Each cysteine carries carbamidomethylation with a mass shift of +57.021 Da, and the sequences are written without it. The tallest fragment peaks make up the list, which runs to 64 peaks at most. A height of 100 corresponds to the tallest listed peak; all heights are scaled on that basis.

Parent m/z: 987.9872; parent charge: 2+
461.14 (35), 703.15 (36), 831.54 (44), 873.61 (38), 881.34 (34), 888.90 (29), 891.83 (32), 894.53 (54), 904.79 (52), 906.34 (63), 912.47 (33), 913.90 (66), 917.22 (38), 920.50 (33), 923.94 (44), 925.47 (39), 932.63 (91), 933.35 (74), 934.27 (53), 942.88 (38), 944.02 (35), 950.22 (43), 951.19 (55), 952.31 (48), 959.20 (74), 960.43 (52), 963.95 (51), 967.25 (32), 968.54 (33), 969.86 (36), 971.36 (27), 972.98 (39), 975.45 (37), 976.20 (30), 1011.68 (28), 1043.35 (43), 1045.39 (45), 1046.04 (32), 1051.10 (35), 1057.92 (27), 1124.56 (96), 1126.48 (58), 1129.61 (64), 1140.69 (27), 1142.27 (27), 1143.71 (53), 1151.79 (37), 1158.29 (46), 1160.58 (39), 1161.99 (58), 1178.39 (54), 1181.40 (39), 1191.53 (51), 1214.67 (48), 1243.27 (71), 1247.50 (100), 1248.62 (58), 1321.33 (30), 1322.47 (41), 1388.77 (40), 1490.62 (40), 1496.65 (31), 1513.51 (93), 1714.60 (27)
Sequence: N[Deamidated]LQQEISDLTEQIAEGGK selected as M+1
Posterior probability: 65%
Alternative assignments: NLQQEISDLTEQ[Deamidated]IAEGGK selected as M+1 10%
Precursor neutral mass: 1973.960 Da (M+1 peak)
Ions assigned (best match): 1247.50 [y12], 932.63 [y9], 1248.62 [y12 isotope], 1143.71 [b10], 1045.39 [y10], 831.54 [y8], 1160.58 [y11], 873.61 [y16^2+], 461.14 [y5]

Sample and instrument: Enzyme: trypsin. How were the ions fragmented? By CID. MS2 resolution: low (0.5 m/z tolerance).